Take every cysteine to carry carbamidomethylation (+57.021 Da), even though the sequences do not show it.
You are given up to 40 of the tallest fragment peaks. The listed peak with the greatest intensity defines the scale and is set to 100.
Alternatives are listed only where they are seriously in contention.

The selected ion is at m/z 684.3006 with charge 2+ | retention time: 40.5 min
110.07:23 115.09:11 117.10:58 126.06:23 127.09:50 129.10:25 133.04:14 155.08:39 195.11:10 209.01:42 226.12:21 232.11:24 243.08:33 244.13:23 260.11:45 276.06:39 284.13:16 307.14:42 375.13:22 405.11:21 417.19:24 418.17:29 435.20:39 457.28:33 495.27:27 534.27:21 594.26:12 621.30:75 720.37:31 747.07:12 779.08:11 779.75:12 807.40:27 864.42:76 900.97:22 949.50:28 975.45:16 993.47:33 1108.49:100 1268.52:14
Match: VCDEGSVSVQCK
Match confidence: confident, 99%
Elemental formula: C53H90N16O22S2 | Monoisotopic mass: 1366.5857 Da | Error: +0.7 ppm | Share of listed intensity explained: 62% | Protein match: Mucin-5B (MUC5B, Q9HC84) | Observed mass: 1366.587 Da
Fragment matches: y(1)-H2O = 129.10, immonium C(cam) = 133.04, int. GSV-H2O = 226.12, a(2) = 232.11, int. GSV = 244.13, b(2) = 260.11, int. CD = 276.06, y(2) = 307.14, b(3) = 375.13, int. CDE = 405.11, y(3)-H2O = 417.19, y(3)-NH3 = 418.17, y(3) = 435.20, y(4) = 534.27, y(5) = 621.30, y(6) = 720.37, y(7) = 807.40, y(8) = 864.42, y(9)-H2O = 975.45, y(9) = 993.47, y(10) = 1108.49, y(11) = 1268.52

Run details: In terms of species, the sample is from Homo sapiens. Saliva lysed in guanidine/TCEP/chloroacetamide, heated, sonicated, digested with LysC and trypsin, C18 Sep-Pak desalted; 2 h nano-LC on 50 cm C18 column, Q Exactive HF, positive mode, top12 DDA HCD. Conditions of this sample: material: stimulated saliva; extract: LysC and trypsin digest; method: nano-LC C18 reversed phase, Q Exactive HF, top12 DDA HCD. Note that fragmentation was by HCD.